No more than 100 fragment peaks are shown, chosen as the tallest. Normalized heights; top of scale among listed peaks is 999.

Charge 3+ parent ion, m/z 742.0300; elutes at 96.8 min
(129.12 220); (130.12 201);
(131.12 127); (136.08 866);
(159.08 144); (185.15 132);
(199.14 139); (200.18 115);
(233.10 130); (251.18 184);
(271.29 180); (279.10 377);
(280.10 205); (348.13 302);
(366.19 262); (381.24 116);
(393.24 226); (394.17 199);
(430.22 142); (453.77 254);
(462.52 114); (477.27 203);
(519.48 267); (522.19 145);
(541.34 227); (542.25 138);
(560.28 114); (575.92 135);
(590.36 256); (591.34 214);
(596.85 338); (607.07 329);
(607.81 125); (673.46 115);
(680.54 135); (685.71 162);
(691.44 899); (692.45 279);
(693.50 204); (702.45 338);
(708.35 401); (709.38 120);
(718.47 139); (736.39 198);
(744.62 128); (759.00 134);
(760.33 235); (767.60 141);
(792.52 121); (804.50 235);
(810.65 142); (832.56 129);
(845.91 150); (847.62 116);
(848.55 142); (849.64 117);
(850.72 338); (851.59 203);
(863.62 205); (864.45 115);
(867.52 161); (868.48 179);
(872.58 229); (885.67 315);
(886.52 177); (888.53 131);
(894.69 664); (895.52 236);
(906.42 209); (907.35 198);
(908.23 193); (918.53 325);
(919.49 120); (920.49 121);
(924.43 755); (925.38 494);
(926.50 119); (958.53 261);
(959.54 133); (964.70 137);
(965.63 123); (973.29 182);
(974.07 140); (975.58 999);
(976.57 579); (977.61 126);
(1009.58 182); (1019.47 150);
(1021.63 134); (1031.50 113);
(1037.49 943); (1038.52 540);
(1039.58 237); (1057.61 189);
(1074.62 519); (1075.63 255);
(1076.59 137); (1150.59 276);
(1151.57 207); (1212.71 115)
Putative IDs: {"[Formyl]-HNNQGESELIVGNLTLNMGR": "low"}
Ions assigned: 477.27 y4, 590.36 y5, 691.44 y6, 804.50 y7, 918.53 y8, 975.58 y9, 1074.62 y10, 973.29 y18++, 522.19 b4, 708.35 b6, 924.43 b8, 1037.49 b9, 519.48 b9++, 1150.59 b10, 575.92 b10++, 767.60 b14++, 958.53 y9-NH3, 906.42 b8-H2O, 1019.47 b9-H2O, 366.19 a3, 736.39 prec-H2O+++, 692.45 y6 isotope, 709.38 b6 isotope, 919.49 y8 isotope, 925.38 b8 isotope, 959.54 y9-NH3 isotope, 976.57 y9 isotope, 1038.52 b9 isotope, 1075.63 y10 isotope, 1151.57 b10 isotope

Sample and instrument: The enzyme used for digestion was trypsin. MS2 spectra: HCD, acquired on Orbitrap Fusion. Fragment m/z values are accurate only to about 0.5.